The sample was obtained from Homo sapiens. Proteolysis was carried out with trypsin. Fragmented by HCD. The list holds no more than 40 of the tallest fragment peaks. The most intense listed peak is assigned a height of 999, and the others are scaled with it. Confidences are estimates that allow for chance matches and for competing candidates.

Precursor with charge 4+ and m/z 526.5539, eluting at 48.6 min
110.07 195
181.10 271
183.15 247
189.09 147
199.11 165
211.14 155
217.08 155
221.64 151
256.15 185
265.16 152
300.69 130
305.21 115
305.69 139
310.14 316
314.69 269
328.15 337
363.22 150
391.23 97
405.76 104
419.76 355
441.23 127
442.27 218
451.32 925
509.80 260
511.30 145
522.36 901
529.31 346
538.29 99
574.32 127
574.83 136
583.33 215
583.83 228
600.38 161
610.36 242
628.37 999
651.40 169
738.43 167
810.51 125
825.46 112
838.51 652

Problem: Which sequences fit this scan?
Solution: [+304.2071]-HSVPLPTELSSEAK[+304.2071]
Posterior probability: 0.99
Runners-up: none found

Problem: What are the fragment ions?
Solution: 451.32 [y1]; 522.36 [y2]; 651.40 [y3]; 738.43 [y4]; 825.46 [y5]; 442.27 [b1]; 221.64 [b1++]; 529.31 [b2]; 265.16 [b2++]; 628.37 [b3]; 314.69 [b3++]; 363.22 [b4++]; 838.51 [b5]; 419.76 [b5++]; 583.33 [b8++]; 511.30 [b2-H2O]; 256.15 [b2-H2O++]; 610.36 [b3-H2O]; 305.69 [b3-H2O++]; 509.80 [b7-H2O++]; 574.32 [b8-H2O++]; 600.38 [a3]; 810.51 [a5]; 181.10 [int(PT-H2O)]; 183.15 [int(PL-CO)]; 189.09 [int(SE-CO)]; 199.11 [int(PT)]; 211.14 [int(PL)]; 217.08 [int(SE)]; 310.14 [int(PTE-H2O)]; 328.15 [int(PTE)]; 441.23 [int(LPTE)]; 538.29 [int(PLPTE)]; 110.07 [imm(H)]; 305.21 [tag ion]; 574.83 [b8-H2O++ M+1]; 583.83 [b8++ M+1]

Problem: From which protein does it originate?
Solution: MICOS complex subunit MIC27 (APOOL, Q6UXV4), residues 219 to 232.